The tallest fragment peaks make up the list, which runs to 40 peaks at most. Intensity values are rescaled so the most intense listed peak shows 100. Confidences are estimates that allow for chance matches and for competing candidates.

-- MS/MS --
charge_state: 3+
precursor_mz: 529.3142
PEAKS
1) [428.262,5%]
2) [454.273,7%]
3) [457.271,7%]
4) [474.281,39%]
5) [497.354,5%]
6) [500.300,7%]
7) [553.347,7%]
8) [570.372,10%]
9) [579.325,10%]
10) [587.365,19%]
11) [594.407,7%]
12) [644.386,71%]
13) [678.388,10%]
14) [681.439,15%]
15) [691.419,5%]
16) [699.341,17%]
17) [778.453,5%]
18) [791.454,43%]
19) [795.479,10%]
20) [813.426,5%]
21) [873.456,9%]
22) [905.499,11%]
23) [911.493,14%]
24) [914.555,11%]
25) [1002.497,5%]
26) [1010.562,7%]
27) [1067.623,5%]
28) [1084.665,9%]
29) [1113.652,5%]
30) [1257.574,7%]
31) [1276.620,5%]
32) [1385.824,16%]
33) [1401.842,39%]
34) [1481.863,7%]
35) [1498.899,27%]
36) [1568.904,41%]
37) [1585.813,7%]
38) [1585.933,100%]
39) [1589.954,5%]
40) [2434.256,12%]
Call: SPLRVKNFGIWLR
How sure: confident, 99%
Modifications: none
Formula: C75H120N22O16
Precursor mass error: -2.8 ppm
Explained intensity: 65%
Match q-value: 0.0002
Measured neutral mass: 1584.921 Da
Order not fixed by the main ion series: L3-R4, W11-R13
Peaks accounted for: y3 at 474.281; y4 at 587.365; y5 at 644.386; y6 at 791.454; y7 at 905.499; y11 at 1401.842; y12 at 1498.899; y12^3 at 500.300; b4 at 454.273; b5 at 553.347; b6 at 681.439; b7 at 795.479; y12-NH3 at 1481.863; b7-NH3 at 778.453; precursor at 1585.933; int. LRVK at 497.354; int. PLRVK at 594.407

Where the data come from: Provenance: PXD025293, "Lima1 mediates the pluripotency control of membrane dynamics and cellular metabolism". Taxonomy: Mus musculus. Recorded for this sample: treatment: proximity-dependent biotinylation of Lima1 interactors; extract: anti-biotin antibody enrichment of biotinylated peptides. Digest: trypsin. Data were collected on timsTOF Pro. Peaks come from MaxQuant's processed lists, in which most multiply charged fragments are given as 1+.